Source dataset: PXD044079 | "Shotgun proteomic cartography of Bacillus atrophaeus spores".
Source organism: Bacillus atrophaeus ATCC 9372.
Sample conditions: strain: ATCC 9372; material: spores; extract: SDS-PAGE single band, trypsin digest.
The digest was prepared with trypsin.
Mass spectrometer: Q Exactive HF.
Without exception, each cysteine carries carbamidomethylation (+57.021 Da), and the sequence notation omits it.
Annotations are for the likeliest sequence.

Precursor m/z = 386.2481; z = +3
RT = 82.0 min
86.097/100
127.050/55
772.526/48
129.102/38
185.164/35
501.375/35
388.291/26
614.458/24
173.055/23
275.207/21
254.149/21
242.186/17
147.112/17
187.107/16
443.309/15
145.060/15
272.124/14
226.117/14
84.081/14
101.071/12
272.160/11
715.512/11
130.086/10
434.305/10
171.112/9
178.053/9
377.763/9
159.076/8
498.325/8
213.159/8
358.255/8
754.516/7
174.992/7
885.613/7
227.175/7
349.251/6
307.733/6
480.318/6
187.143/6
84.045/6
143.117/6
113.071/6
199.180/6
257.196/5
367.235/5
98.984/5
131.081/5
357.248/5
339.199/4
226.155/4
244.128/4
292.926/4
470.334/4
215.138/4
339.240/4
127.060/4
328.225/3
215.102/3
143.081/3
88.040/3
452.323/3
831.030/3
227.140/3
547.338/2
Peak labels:
m/z 84.081: immonium K-NH3
m/z 86.097: immonium L/I
m/z 88.040: immonium D
m/z 129.102: y1-H2O
m/z 130.086: y1-NH3
m/z 131.081: int. GT-CO
m/z 143.117: int. LG-CO
m/z 145.060: a2
m/z 147.112: y1
m/z 159.076: int. GT
m/z 171.112: int. LG
m/z 173.055: b2
m/z 185.164: int. VL-CO
m/z 187.107: int. DV-CO
m/z 187.143: int. TL-CO
m/z 199.180: int. LI-CO
m/z 213.159: int. VL
m/z 215.102: int. DV
m/z 215.138: int. TL
m/z 227.175: int. LI
m/z 242.186: int. LK
m/z 244.128: a3
m/z 254.149: int. LGT-H2O
m/z 257.196: y2-H2O
m/z 272.124: b3
m/z 272.160: int. LGT
m/z 275.207: y2
m/z 307.733: y5^2
m/z 328.225: int. TLI
m/z 349.251: y6-H2O^2
m/z 358.255: y6^2
m/z 377.763: y7-H2O^2
m/z 388.291: y3
m/z 434.305: y8-H2O^2
m/z 443.309: y8^2
m/z 501.375: y4
m/z 614.458: y5
m/z 715.512: y6
m/z 754.516: y7-H2O
m/z 772.526: y7
m/z 885.613: y8
Candidate sequences: {"GDVLGTLILKK": "99%"}
Molecular formula: C53H97N13O15
Calculated mass: 1155.7227 Da
Precursor mass error: -0.2 ppm
Bonds covered: 9 of 10
From protein: serine-type D-Ala-D-Ala carboxypeptidase (BATR1942_10020, A0ABM5LYH5)
Location: 343-353
Order not fixed by the main ion series: G1-D2